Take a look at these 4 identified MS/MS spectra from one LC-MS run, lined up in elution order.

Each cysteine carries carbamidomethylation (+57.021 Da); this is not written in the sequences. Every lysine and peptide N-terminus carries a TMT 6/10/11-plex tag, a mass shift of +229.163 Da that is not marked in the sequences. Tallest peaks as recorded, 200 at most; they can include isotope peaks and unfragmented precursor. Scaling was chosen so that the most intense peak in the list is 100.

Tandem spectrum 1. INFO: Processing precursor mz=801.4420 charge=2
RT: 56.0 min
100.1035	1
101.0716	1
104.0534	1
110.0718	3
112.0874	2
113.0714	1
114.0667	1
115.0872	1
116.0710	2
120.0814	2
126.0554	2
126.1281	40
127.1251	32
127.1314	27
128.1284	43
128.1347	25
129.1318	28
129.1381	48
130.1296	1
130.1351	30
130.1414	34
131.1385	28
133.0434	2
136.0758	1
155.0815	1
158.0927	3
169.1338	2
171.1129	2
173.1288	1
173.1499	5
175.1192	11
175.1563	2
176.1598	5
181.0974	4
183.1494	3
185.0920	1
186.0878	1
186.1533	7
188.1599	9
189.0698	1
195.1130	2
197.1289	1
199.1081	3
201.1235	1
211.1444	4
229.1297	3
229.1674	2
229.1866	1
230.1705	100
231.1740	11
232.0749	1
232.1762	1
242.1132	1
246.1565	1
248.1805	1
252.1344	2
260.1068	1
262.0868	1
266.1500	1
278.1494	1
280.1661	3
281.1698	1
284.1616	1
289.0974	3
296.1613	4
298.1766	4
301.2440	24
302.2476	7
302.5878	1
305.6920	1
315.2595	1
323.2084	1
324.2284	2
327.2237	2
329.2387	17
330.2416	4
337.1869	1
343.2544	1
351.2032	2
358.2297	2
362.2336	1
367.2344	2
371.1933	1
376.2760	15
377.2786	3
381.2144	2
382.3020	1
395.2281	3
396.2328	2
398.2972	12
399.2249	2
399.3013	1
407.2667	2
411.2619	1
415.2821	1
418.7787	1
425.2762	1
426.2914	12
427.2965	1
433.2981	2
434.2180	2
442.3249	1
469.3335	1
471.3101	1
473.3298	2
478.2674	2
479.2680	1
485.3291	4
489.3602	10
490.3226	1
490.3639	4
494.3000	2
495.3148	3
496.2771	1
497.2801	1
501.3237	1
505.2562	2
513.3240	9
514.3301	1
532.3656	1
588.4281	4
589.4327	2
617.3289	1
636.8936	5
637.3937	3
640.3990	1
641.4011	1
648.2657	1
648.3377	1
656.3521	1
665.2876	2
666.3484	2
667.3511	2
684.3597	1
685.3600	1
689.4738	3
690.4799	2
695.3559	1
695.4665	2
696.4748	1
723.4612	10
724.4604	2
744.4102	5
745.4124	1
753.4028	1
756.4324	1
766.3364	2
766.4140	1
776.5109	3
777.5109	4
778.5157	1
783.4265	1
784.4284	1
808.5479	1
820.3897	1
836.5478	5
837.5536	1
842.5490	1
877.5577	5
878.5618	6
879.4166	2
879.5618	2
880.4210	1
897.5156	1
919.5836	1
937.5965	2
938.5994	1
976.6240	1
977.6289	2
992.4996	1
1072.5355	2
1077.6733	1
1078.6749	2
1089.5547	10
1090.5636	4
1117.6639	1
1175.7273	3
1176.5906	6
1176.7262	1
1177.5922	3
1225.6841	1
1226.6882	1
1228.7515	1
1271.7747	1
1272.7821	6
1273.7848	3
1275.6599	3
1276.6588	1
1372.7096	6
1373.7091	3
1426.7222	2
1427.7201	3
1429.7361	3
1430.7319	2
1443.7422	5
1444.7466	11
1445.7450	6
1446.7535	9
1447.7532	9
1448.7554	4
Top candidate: PVSPLLTCAGMAR
Chance of being right: 99%
Modifications: only the fixed ones | Formula: C66[13C]4H121N18[15N]O19S2 | Precursor mass error: +3.9 ppm | Backbone bonds with an ion: 12 of 12 | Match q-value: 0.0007 | Source protein: Creatine kinase S-type, mitochondrial (Ckmt2, Q6P8J7) | Species: Mus musculus | Measured neutral mass: 1600.869 Da
Peak identities: 104.05 -> imm M, 112.09 -> imm R-NH3, 126.13 -> reporter ion, 127.13 -> reporter ion, 127.13 -> reporter ion, 128.13 -> reporter ion, 128.13 -> reporter ion, 129.13 -> reporter ion, 129.14 -> reporter ion, 130.13 -> reporter ion, 130.14 -> reporter ion, 130.14 -> reporter ion, 131.14 -> reporter ion, 133.04 -> imm C(cam), 158.09 -> y(1)-NH3, 175.12 -> y(1), 229.13 -> y(2)-NH3, 230.17 -> cleaved tag, 231.17 -> cleaved tag iso1, 232.18 -> cleaved tag iso2, 246.16 -> y(2), 260.11 -> AGM internal, 266.15 -> VSP-H2O internal, 280.17 -> SPL-H2O internal, 281.17 -> SPL-H2O internal iso1, 284.16 -> VSP internal, 289.10 -> CAG internal, 298.18 -> SPL internal, 324.23 -> PLL internal, 327.22 -> b(1), 398.30 -> a(2), 399.30 -> a(2) iso1, 411.26 -> SPLL internal, 425.28 -> PLLT internal, 426.29 -> b(2), 427.30 -> b(2) iso1, 434.22 -> y(4), 485.33 -> a(3), 495.31 -> b(3)-H2O, 505.26 -> y(5), 513.32 -> b(3), 514.33 -> b(3) iso1, 648.27 -> y(6)-NH3, 665.29 -> y(6), 695.47 -> a(5), 696.47 -> a(5) iso1, 723.46 -> b(5), 724.46 -> b(5) iso1, 766.34 -> y(7), 808.55 -> a(6), 836.55 -> b(6), 837.55 -> b(6) iso1, 879.42 -> y(8), 880.42 -> y(8) iso1, 919.58 -> b(7)-H2O, 937.60 -> b(7), 938.60 -> b(7) iso1, 992.50 -> y(9), 1072.54 -> y(10)-NH3, 1089.55 -> y(10), 1090.56 -> y(10) iso1, 1176.59 -> y(11), 1177.59 -> y(11) iso1, 1225.68 -> b(10), 1226.69 -> b(10) iso1, 1275.66 -> y(12), 1276.66 -> y(12) iso1

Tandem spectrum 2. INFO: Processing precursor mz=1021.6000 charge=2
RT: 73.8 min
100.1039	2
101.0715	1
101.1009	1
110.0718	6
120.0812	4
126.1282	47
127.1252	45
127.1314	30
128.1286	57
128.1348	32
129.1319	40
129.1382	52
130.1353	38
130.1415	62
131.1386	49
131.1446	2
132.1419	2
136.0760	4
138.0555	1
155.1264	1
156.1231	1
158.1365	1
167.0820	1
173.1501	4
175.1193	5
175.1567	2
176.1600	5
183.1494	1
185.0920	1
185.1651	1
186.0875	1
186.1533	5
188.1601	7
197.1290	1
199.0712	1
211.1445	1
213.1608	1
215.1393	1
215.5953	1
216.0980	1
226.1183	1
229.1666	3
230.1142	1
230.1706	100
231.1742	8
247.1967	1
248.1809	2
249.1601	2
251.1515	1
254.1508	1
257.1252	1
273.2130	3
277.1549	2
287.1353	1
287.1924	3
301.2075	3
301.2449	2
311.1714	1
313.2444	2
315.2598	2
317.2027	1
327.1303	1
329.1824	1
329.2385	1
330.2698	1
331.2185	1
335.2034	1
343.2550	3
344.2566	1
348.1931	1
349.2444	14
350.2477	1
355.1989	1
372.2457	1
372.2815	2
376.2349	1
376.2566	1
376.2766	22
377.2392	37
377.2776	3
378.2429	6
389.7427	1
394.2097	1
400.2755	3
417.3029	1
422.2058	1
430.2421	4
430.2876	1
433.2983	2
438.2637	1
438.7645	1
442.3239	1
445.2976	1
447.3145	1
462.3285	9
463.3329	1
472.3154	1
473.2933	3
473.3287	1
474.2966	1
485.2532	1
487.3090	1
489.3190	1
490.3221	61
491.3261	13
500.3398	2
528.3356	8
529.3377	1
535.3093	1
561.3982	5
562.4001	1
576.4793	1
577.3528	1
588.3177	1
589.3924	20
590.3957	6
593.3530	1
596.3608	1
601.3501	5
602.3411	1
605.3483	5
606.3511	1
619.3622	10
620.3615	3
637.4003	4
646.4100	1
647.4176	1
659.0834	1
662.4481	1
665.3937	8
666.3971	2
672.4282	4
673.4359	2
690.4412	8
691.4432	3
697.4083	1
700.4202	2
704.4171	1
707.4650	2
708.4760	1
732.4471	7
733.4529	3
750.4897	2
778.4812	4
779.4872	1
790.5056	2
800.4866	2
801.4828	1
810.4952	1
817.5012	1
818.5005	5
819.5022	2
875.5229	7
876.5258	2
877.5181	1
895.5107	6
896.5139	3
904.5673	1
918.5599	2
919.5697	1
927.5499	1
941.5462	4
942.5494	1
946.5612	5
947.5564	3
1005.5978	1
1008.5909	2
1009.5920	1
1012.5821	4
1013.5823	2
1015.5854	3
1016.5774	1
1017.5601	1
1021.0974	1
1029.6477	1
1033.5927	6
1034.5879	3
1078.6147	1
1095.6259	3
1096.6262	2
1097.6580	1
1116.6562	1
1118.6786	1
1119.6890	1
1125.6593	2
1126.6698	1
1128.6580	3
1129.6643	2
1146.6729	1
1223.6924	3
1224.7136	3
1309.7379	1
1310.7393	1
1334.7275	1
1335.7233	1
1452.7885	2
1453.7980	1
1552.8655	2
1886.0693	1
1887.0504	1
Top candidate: FLVTQGASIYIENK selected as M+1
Chance of being right: 99%
Modifications: only the fixed ones | Formula: C89[13C]8H155N19[15N]2O26 | Backbone bonds with an ion: 12 of 13 | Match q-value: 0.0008 | Source protein: 26S proteasome non-ATPase regulatory subunit 10 (Psmd10, Q9Z2X2) | Species: Mus musculus | Measured neutral mass: 2041.185 Da (M+1 peak)
Peak identities: 101.07 -> imm Q, 120.08 -> imm F, 126.13 -> reporter ion, 127.13 -> reporter ion, 127.13 -> reporter ion, 128.13 -> reporter ion, 128.13 -> reporter ion, 129.13 -> reporter ion, 129.14 -> reporter ion, 130.14 -> reporter ion, 130.14 -> reporter ion, 131.14 -> reporter ion, 131.14 -> reporter ion, 132.14 -> reporter ion iso1, 136.08 -> imm Y, 185.17 -> LV-CO internal, 186.09 -> QG internal, 213.16 -> LV internal, 216.10 -> GAS internal, 230.11 -> TQ internal, 230.17 -> cleaved tag, 231.17 -> cleaved tag iso1, 249.16 -> IY-CO internal, 257.13 -> QGA internal, 277.15 -> IY internal, 287.14 -> TQG internal, 311.17 -> VTQ-H2O internal, 329.18 -> VTQ internal, 349.24 -> a(1), 350.25 -> a(1) iso1, 376.28 -> y(1), 377.24 -> b(1), 377.28 -> y(1) iso1, 378.24 -> b(1) iso1, 462.33 -> a(2), 463.33 -> a(2) iso1, 472.32 -> b(2)-H2O, 473.29 -> y(2)-NH3, 474.30 -> y(2)-NH3 iso1, 490.32 -> b(2), 491.33 -> b(2) iso1, 561.40 -> a(3), 562.40 -> a(3) iso1, 589.39 -> b(3), 590.40 -> b(3) iso1, 601.35 -> y(3)-H2O, 602.34 -> y(3)-NH3, 619.36 -> y(3), 620.36 -> y(3) iso1, 662.45 -> a(4), 672.43 -> b(4)-H2O, 673.44 -> b(4)-H2O iso1, 690.44 -> b(4), 691.44 -> b(4) iso1, 732.45 -> y(4), 733.45 -> y(4) iso1, 790.51 -> a(5), 800.49 -> b(5)-H2O, 801.48 -> b(5)-H2O iso1, 818.50 -> b(5), 819.50 -> b(5) iso1, 875.52 -> b(6), 876.53 -> b(6) iso1, 895.51 -> y(5), 896.51 -> y(5) iso1, 918.56 -> a(7), 919.57 -> a(7) iso1, 946.56 -> b(7), 947.56 -> b(7) iso1, 1005.60 -> a(8), 1008.59 -> y(6), 1009.59 -> y(6) iso1, 1012.58 -> prec-NH3 2+, 1015.59 -> b(8)-H2O, 1021.10 -> prec 2+, 1033.59 -> b(8), 1034.59 -> b(8) iso1, 1095.63 -> y(7), 1096.63 -> y(7) iso1, 1118.68 -> a(9), 1119.69 -> a(9) iso1, 1128.66 -> b(9)-H2O, 1129.66 -> b(9)-H2O iso1, 1146.67 -> b(9), 1223.69 -> y(9), 1309.74 -> b(10), 1310.74 -> b(10) iso1, 1334.73 -> y(10)-NH3, 1335.72 -> y(10)-NH3 iso1, 1452.79 -> y(11), 1453.80 -> y(11) iso1

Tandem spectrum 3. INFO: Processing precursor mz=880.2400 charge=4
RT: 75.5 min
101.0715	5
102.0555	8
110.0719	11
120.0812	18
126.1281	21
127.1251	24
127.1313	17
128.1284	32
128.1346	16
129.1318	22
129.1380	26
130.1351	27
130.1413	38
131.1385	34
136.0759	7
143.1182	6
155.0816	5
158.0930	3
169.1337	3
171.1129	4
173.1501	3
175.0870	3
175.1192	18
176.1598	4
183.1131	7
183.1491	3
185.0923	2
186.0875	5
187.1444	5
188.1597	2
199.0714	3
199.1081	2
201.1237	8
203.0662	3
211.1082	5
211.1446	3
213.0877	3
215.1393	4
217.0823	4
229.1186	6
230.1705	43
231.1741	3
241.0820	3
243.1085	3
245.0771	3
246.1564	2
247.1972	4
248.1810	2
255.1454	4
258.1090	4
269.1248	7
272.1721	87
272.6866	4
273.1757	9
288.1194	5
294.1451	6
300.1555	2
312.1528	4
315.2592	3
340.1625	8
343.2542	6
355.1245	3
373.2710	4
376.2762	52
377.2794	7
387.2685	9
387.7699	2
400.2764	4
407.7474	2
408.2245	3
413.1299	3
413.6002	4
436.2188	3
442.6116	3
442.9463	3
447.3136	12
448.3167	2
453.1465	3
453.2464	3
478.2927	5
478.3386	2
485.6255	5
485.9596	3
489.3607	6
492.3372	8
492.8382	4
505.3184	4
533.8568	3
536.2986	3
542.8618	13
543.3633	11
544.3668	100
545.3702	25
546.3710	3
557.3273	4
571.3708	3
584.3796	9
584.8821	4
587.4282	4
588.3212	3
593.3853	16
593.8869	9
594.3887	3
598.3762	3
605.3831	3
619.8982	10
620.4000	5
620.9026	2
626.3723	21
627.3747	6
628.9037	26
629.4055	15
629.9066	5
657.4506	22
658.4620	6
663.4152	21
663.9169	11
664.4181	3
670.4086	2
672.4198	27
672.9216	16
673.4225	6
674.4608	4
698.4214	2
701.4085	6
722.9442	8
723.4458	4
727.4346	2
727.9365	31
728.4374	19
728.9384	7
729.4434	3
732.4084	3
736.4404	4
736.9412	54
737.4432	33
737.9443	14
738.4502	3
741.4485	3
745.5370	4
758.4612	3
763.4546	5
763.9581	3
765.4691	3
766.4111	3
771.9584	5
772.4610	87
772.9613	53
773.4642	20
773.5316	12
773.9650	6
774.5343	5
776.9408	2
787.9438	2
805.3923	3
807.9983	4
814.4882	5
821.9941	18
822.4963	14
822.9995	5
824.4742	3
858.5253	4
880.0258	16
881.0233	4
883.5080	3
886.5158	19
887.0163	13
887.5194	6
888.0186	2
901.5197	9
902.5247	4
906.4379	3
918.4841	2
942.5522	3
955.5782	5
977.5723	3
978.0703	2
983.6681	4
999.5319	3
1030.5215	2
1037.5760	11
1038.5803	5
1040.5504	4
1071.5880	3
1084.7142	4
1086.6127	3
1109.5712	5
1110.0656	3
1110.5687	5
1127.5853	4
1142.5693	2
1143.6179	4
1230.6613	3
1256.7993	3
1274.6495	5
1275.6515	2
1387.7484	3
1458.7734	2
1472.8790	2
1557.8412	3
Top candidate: KSVPLTTASEAVEVTLSDSGGQEDLPAK selected as M+1
Chance of being right: 98%
Modifications: only the fixed ones | Formula: C144[13C]12H261N34[15N]3O53 | Backbone bonds with an ion: 19 of 27 | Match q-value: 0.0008 | Source protein: Transforming acidic coiled-coil-containing protein 2 (Tacc2, Q9JJG0) | Species: Mus musculus | Measured neutral mass: 3516.931 Da (M+1 peak)
Peak identities: 101.07 -> imm Q, 102.06 -> imm E, 126.13 -> reporter ion, 127.13 -> reporter ion, 127.13 -> reporter ion, 128.13 -> reporter ion, 128.13 -> reporter ion, 129.13 -> reporter ion, 129.14 -> reporter ion, 130.14 -> reporter ion, 130.14 -> reporter ion, 131.14 -> reporter ion, 143.12 -> AV-CO internal, 158.09 -> GQ-CO internal, 171.11 -> AV internal, 183.11 -> VT-H2O internal, 183.15 -> PL-CO internal, 186.09 -> GQ internal, 187.14 -> LT-CO internal, 199.07 -> SE-H2O internal, 201.12 -> VT internal, 203.07 -> SD internal, 211.11 -> VE-H2O internal, 211.14 -> PL internal, 215.14 -> LT internal, 217.08 -> SE internal, 229.12 -> VE internal, 230.17 -> cleaved tag, 231.17 -> cleaved tag iso1, 243.11 -> GGQ internal, 245.08 -> ED internal, 258.11 -> QE internal, 272.69 -> y(3) 2+, 288.12 -> ASE internal, 300.16 -> EAV internal, 376.28 -> y(1), 377.28 -> y(1) iso1, 387.27 -> b(3) 2+, 387.77 -> b(3) 2+ iso1, 447.31 -> y(2), 448.32 -> y(2) iso1, 492.34 -> b(5) 2+, 492.84 -> b(5) 2+ iso1, 533.86 -> b(6)-H2O 2+, 542.86 -> b(6) 2+, 543.36 -> b(6) 2+ iso1, 544.37 -> y(3), 545.37 -> y(3) iso1, 546.37 -> y(3) iso2, 584.38 -> b(7)-H2O 2+, 584.88 -> b(7)-H2O 2+ iso1, 587.43 -> b(1), 593.39 -> b(7) 2+, 593.89 -> b(7) 2+ iso1, 594.39 -> b(7) 2+ iso2, 619.90 -> b(8)-H2O 2+, 620.40 -> b(8)-H2O 2+ iso1, 620.90 -> b(8)-H2O 2+ iso2, 628.90 -> b(8) 2+, 629.41 -> b(8) 2+ iso1, 629.91 -> b(8) 2+ iso2, 657.45 -> y(4), 663.42 -> b(9)-H2O 2+, 663.92 -> b(9)-H2O 2+ iso1, 664.42 -> b(9)-H2O 2+ iso2, 672.42 -> b(9) 2+, 672.92 -> b(9) 2+ iso1, 673.42 -> b(9) 2+ iso2, 674.46 -> b(2), 727.94 -> b(10)-H2O 2+, 728.44 -> b(10)-H2O 2+ iso1, 728.94 -> b(10)-H2O 2+ iso2, 729.44 -> b(10)-H2O 2+ iso3, 736.94 -> b(10) 2+, 737.44 -> b(10) 2+ iso1, 737.94 -> b(10) 2+ iso2, 738.45 -> b(10) 2+ iso3, 745.54 -> a(3), 763.45 -> b(11)-H2O 2+, 763.96 -> b(11)-H2O 2+ iso1, 772.46 -> b(11) 2+, 772.96 -> b(11) 2+ iso1, 773.46 -> b(11) 2+ iso2, 773.53 -> b(3), 773.97 -> b(11) 2+ iso3, 774.53 -> b(3) iso1, 821.99 -> b(12) 2+, 822.50 -> b(12) 2+ iso1, 823.00 -> b(12) 2+ iso2, 883.51 -> y(6)-H2O, 886.52 -> b(13) 2+, 887.02 -> b(13) 2+ iso1, 887.52 -> b(13) 2+ iso2, 888.02 -> b(13) 2+ iso3, 901.52 -> y(6), 902.52 -> y(6) iso1, 977.57 -> b(15)-H2O 2+, 978.07 -> b(15)-H2O 2+ iso1, 983.67 -> b(5), 1084.71 -> b(6), 1143.62 -> y(9), 1230.66 -> y(10), 1256.80 -> b(8), 1472.88 -> b(10)

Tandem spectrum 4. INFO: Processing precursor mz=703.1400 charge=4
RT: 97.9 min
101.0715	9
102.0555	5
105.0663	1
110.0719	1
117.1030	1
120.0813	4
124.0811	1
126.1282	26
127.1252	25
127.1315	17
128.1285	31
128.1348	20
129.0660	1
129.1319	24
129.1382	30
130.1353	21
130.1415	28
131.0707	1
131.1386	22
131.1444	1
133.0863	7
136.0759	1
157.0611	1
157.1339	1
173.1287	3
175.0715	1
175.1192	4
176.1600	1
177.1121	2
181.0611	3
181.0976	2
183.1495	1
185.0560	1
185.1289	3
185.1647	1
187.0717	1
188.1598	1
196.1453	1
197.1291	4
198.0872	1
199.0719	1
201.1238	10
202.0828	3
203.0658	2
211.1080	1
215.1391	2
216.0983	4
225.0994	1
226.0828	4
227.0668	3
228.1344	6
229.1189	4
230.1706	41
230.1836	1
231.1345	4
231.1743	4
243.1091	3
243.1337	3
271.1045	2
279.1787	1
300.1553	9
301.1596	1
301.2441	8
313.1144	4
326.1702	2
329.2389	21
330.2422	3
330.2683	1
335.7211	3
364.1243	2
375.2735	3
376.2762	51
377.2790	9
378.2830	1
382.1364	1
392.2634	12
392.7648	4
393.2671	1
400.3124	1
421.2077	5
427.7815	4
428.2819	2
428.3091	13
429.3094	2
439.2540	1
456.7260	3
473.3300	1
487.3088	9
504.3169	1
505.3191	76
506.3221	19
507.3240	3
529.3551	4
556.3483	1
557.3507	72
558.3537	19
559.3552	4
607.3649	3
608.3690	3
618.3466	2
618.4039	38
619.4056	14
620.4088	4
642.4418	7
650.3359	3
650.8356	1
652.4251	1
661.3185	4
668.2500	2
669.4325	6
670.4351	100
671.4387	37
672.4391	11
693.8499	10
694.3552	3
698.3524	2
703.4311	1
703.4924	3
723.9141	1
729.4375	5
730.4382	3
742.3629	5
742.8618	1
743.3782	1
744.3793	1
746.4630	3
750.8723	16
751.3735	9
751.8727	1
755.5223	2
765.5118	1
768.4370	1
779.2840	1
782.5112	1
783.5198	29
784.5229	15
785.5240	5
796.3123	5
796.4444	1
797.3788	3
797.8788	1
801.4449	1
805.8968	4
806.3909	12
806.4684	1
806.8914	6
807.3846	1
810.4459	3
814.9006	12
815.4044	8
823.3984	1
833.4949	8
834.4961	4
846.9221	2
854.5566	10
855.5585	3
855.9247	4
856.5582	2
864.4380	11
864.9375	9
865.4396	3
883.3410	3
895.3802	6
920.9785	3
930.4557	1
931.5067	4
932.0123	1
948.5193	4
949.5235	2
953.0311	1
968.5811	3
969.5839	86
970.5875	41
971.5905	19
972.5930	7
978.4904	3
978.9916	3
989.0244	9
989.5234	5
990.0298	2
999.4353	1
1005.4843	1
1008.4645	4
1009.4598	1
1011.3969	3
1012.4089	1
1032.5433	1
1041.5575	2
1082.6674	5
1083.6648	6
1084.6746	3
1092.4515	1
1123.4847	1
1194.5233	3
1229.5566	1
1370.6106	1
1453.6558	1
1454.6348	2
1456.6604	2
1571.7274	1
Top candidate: VVELLADIVQNSSLEDSQIEK and a sodium ion in place of a proton (+21.982 Da), position not fixed by the fragments
Chance of being right: 90%
Source protein: Cytochrome b-c1 complex subunit 1, mitochondrial (Uqcrc1, Q9CZ13) | Species: Mus musculus | Measured neutral mass: 2808.531 Da
Peak identities: 101.07 -> imm Q, 102.06 -> imm E, 126.13 -> reporter ion, 127.13 -> reporter ion, 127.13 -> reporter ion, 128.13 -> reporter ion, 128.13 -> reporter ion, 129.13 -> reporter ion, 129.14 -> reporter ion, 130.14 -> reporter ion, 130.14 -> reporter ion, 131.14 -> reporter ion, 131.14 -> reporter ion, 157.06 -> SS-H2O internal, 157.13 -> LA-CO internal, 173.13 -> SL-CO internal, 175.07 -> SS internal, 185.06 -> DS-H2O internal, 185.13 -> LA internal, 187.07 -> AD internal, 198.09 -> SQ-H2O internal, 201.12 -> SL internal, 202.08 -> NS internal, 203.07 -> DS internal, 211.11 -> VE-H2O internal, 215.14 -> EL-CO internal, 216.10 -> SQ internal, 228.13 -> VQ internal, 229.12 -> VE internal, 230.17 -> cleaved tag, 231.17 -> cleaved tag iso1, 243.11 -> QN internal, 243.13 -> EL internal, 300.16 -> LAD internal, 301.16 -> LAD internal iso1, 301.24 -> a(1), 329.24 -> b(1), 330.24 -> b(1) iso1, 376.28 -> y(1), 377.28 -> y(1) iso1, 378.28 -> y(1) iso2, 400.31 -> a(2), 428.31 -> b(2), 429.31 -> b(2) iso1, 487.31 -> y(2)-H2O, 505.32 -> y(2), 506.32 -> y(2) iso1, 507.32 -> y(2) iso2, 529.36 -> a(3), 557.35 -> b(3), 558.35 -> b(3) iso1, 559.36 -> b(3) iso2, 618.40 -> y(3), 619.41 -> y(3) iso1, 620.41 -> y(3) iso2, 642.44 -> a(4), 650.34 -> y(9) 2+, 650.84 -> y(9) 2+ iso1, 652.43 -> b(4)-H2O, 670.44 -> b(4), 671.44 -> b(4) iso1, 672.44 -> b(4) iso2, 693.85 -> y(10) 2+, 694.36 -> y(10) 2+ iso1, 729.44 -> y(4)-NH3, 730.44 -> y(4)-NH3 iso1, 742.36 -> y(11)-NH3 2+, 742.86 -> y(11)-NH3 2+ iso1, 746.46 -> y(4), 750.87 -> y(11) 2+, 751.37 -> y(11) 2+ iso1, 751.87 -> y(11) 2+ iso2, 755.52 -> a(5), 765.51 -> b(5)-H2O, 783.52 -> b(5), 784.52 -> b(5) iso1, 785.52 -> b(5) iso2, 805.90 -> y(12)-H2O 2+, 806.39 -> y(12)-NH3 2+, 806.89 -> y(12)-NH3 2+ iso1, 814.90 -> y(12) 2+, 815.40 -> y(12) 2+ iso1, 833.49 -> y(5), 834.50 -> y(5) iso1, 854.56 -> b(6), 855.56 -> b(6) iso1, 855.92 -> y(13)-NH3 2+, 856.56 -> b(6) iso2, 864.44 -> y(13) 2+, 864.94 -> y(13) 2+ iso1, 865.44 -> y(13) 2+ iso2, 920.98 -> y(14) 2+, 948.52 -> y(6), 949.52 -> y(6) iso1, 969.58 -> b(7), 970.59 -> b(7) iso1, 971.59 -> b(7) iso2, 972.59 -> b(7) iso3, 978.49 -> y(15) 2+, 978.99 -> y(15) 2+ iso1, 1082.67 -> b(8), 1083.66 -> b(8) iso1, 1084.67 -> b(8) iso2

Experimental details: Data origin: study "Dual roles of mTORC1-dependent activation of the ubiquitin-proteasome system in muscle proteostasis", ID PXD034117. Biological source: Mus musculus. Experimental condition: material: skeletal muscle. Proteins were cut into peptides with trypsin. Mass spectrometer used: Q Exactive HF.